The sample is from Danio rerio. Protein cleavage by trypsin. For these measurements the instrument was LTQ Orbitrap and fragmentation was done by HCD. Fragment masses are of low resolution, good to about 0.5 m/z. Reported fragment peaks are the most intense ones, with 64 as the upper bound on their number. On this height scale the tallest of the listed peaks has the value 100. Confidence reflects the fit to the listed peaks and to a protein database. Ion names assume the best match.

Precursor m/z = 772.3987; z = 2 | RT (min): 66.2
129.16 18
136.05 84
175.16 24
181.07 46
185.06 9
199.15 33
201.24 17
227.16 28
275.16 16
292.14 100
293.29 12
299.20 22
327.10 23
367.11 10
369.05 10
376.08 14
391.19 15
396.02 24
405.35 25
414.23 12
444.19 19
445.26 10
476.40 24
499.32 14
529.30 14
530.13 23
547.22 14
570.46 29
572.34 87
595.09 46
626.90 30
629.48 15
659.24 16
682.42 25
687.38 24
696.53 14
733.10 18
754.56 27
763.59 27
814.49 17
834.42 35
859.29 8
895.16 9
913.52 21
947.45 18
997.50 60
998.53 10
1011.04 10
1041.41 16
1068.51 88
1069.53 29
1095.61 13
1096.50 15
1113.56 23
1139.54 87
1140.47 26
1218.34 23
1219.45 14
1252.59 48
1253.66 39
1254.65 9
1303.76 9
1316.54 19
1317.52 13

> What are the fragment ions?
292.14 is b2+, 1068.51 is y9+, 1139.54 is y10+, 572.34 is y5+, 997.50 is y8+, 1252.59 is y11+, 1253.66 is y11+ iso1, 834.42 is y7+, 626.90 is y11++, 1069.53 is y9+ iso1, 570.46 is y10++, 763.59 is parent-H2O++, 1140.47 is y10+ iso1, 405.35 is b3+, 687.38 is y6+, 175.16 is y1+, 444.19 is y4+, 275.16 is b2-NH3+, 529.30 is b5-H2O+, 499.32 is y8++, 547.22 is b5+, 998.53 is y8+ iso1

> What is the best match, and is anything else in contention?
YQLAAYFDKPTAR
Confidence in the match: secure

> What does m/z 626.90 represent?
The peak at m/z 626.90 is the ion y11++, which here means the last 11 residues (LAAYFDKPTAR), charge 2+.

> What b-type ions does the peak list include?
b2, b3 and b5.

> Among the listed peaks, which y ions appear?
y1, y4, y5, y6, y7, y8, y9, y10 and y11.